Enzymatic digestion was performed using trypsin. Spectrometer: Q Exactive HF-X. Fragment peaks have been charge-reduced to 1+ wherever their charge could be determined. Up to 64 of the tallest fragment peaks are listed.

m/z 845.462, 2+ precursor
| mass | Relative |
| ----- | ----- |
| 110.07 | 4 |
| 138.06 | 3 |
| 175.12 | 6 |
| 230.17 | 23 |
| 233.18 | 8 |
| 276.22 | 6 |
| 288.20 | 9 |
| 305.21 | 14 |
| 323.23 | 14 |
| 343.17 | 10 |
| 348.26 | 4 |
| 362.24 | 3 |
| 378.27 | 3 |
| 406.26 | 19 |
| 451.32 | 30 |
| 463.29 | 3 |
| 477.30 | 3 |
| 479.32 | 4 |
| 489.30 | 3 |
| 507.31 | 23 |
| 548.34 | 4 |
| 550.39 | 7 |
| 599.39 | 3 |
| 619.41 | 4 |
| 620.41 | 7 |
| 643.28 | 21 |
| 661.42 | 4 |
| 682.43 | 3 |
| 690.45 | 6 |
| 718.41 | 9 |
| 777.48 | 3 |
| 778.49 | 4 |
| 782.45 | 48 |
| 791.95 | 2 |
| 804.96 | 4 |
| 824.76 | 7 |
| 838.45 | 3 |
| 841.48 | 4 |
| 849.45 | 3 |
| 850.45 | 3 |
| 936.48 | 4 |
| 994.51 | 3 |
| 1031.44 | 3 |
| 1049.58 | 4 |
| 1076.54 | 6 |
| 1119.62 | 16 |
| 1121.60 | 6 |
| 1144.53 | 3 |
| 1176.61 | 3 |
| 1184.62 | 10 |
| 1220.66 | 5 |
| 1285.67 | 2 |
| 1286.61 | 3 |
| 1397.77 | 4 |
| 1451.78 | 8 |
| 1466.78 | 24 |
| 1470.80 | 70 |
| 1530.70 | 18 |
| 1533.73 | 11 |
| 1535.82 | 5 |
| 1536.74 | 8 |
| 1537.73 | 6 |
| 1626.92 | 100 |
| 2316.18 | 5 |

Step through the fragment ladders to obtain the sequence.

The 2+ precursor ion, m/z 845.462, has neutral mass 1688.909 Da.

y series | from C-terminus | start H2O + H+ (19.018):
y1 451.32: +432.30 = K(+304.21)
y2 550.39: +99.07 = V
y? 841.48: +291.09 = a gap, perhaps C(+57.02) + M
From the last y ion to the whole peptide (MH+): 848.44 = an unresolved gap

b ions in order from the N-terminus, measured from a proton (1.007):
b1 406.26: +405.25 = T with the terminal +304.21
b2 507.31: +101.05 = T
b4 718.41: +211.10 = a gap, perhaps N + P
b5 849.45: +131.04 = M
b6 936.48: +87.03 = S

The complement of y 550.39 lies 204.05 from b 936.48: a gap, perhaps G + M(+15.99)

Reading, N- to C-terminus: (+304.21)-TT{211.10}MS{204.05}VK(+304.21) (unresolved stretches are given as masses).

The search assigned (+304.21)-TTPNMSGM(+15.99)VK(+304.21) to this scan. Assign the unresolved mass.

PN accounts for the 211.10 gap (calc. 211.096).
GM(+15.99) accounts for the 204.05 gap (calc. 204.057).
Its calculated mass is 1688.909 Da, and the precursor gives 1688.909.

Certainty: near certain, 99%
Peak labels:
m/z 305.21: whole tag
m/z 378.27: a1
m/z 406.26: b1
m/z 451.32: y1
m/z 479.32: a2
m/z 489.30: b2-H2O
m/z 507.31: b2
m/z 550.39: y2
m/z 690.45: y4-CH4SO
m/z 718.41: b4
m/z 777.48: y5-CH4SO
m/z 841.48: y5
m/z 849.45: b5
m/z 936.48: b6
m/z 1076.54: b8-CH4SO
m/z 1119.62: y8-CH4SO
m/z 1220.66: y9-CH4SO